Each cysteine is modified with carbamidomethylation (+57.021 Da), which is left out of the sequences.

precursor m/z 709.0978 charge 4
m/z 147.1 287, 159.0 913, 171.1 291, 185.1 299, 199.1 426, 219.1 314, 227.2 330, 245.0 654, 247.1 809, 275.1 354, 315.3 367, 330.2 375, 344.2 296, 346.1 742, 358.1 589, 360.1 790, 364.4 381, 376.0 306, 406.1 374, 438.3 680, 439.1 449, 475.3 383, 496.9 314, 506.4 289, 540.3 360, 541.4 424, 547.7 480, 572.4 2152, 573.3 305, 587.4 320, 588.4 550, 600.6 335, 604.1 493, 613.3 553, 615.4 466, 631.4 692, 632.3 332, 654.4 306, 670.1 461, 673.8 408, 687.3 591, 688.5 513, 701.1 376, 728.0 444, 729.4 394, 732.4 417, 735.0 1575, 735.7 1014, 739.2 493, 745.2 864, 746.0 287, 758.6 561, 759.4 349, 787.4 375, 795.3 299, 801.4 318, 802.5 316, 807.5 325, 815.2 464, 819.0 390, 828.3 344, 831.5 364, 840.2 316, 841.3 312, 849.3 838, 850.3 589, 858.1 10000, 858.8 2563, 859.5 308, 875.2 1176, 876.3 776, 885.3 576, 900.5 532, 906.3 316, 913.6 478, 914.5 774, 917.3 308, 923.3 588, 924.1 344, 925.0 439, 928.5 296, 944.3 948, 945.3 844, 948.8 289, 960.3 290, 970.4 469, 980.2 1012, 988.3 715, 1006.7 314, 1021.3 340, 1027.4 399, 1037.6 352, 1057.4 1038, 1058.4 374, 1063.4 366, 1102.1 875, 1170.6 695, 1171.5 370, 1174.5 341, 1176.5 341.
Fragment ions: 147.1 y1 +K | 275.1 y2 +Q | 346.1 y3 +A | 900.5 y8 | 1037.6 y9 +H | 1174.5 y10 +H | 745.2 y13++ +INS | 858.1 y15++ +PE | 572.4 y15+++ | 980.2 y17++ +LM | 1102.1 y19++ +PM[Oxidation] | 735.0 y19+++ | 875.2 b7 | 988.3 b8 +L | 159.0 immonium W | 876.3 b7 13C
Hits:
1. WTEDVPM[Oxidation]LMPEINSHHLEAIQAQK 0.90
2. WTEDVPMLM[Oxidation]PEINSHHLEAIQAQK 0.10
Positional isomers that this scan does not fully resolve.
Mods: oxidation on M7 | Molecular formula: C124H193N33O39S2 | Theoretical neutral mass: 2832.3575 Da | Mass error: +1.6 ppm | Share of listed intensity explained: 36% | Bond coverage: 11 of 23 | Protein: Aspartate-semialdehyde dehydrogenase (asd, D6GSA1) | Position in protein: 118-141 | Organism: Filifactor alocis | Order taken from the database: W1-V5, P6-M7, P10-E11, I12-S14, L17-Q21

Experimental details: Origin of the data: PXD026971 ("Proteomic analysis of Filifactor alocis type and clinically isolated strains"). The biological material was derived from Filifactor alocis. The sample: material: cells; medium: fastidious anaerobe agar; time: 3 days; extract: tryptic digest (PreOmics iST). For digestion, trypsin was used. Mass spectrometer Orbitrap Fusion, fragmentation HCD. Low-resolution MS/MS; allow 0.5 m/z on fragment masses.